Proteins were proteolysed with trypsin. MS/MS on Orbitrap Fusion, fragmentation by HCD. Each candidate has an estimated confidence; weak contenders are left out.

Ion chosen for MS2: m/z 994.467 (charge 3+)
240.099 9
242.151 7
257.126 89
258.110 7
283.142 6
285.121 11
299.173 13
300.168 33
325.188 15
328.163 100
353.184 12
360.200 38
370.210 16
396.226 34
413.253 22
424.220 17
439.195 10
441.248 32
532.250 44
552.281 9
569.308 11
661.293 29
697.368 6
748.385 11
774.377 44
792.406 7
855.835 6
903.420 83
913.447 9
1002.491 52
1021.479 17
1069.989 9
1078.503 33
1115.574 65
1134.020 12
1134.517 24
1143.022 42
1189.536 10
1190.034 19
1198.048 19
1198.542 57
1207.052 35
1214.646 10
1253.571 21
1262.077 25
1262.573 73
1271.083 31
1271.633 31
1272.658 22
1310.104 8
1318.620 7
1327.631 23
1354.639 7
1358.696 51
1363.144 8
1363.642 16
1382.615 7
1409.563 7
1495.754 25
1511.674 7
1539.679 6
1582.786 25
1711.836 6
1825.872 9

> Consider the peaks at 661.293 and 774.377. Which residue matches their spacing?
Peak-to-peak difference 113.084; matches leucine or isoleucine (L/I), residue mass 113.084.

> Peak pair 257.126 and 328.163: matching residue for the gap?
The residue mass of alanine (A) is 71.037, which matches the gap of 71.037.

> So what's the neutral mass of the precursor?
It comes to 2980.379 Da, via (m/z − 1.00728) × 3.

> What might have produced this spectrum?
#1 AANALQQENSENESHSGVLVELEGDNAR (99%)

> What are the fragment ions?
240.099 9 b3-NH3
242.151 7 internal LQ
257.126 89 b3
258.110 7 internal QE
283.142 6 ?
285.121 11 ?
299.173 13 internal NAL
300.168 33 a4
325.188 15 ?
328.163 100 b4
353.184 12 ?
360.200 38 y3
370.210 16 internal LQQ
396.226 34 ?
413.253 22 a5
424.220 17 b5-NH3
439.195 10 ?
441.248 32 b5
532.250 44 y5
552.281 9 b6-NH3
569.308 11 b6
661.293 29 y6
697.368 6 b7
748.385 11 y14++
774.377 44 y7
792.406 7 ?
855.835 6 ?
903.420 83 y8
913.447 9 y17++
1002.491 52 y9
1021.479 17 y19++
1069.989 9 y20-NH3++
1078.503 33 y20++
1115.574 65 y10
1134.020 12 y21-H2O++
1134.517 24 y21-NH3++
1143.022 42 y21++
1189.536 10 ?
1190.034 19 ?
1198.048 19 y22-H2O++
1198.542 57 y22-NH3++
1207.052 35 y22++
1214.646 10 y11
1253.571 21 ?
1262.077 25 y23-H2O++
1262.573 73 y23-NH3++
1271.083 31 y23++
1271.633 31 ?
1272.658 22 ?
1310.104 8 ?
1318.620 7 y24-H2O++
1327.631 23 y24++
1354.639 7 y25-NH3++
1358.696 51 y13
1363.144 8 y25++
1363.642 16 y25++ isotope
1382.615 7 ?
1409.563 7 ?
1495.754 25 y14
1511.674 7 ?
1539.679 6 ?
1582.786 25 y15
1711.836 6 y16
1825.872 9 y17

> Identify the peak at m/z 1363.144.
Identity of m/z 1363.144: y25++ - the last 25 residues (ALQQENSENESHSGVLVELEGDNAR), charge 2+.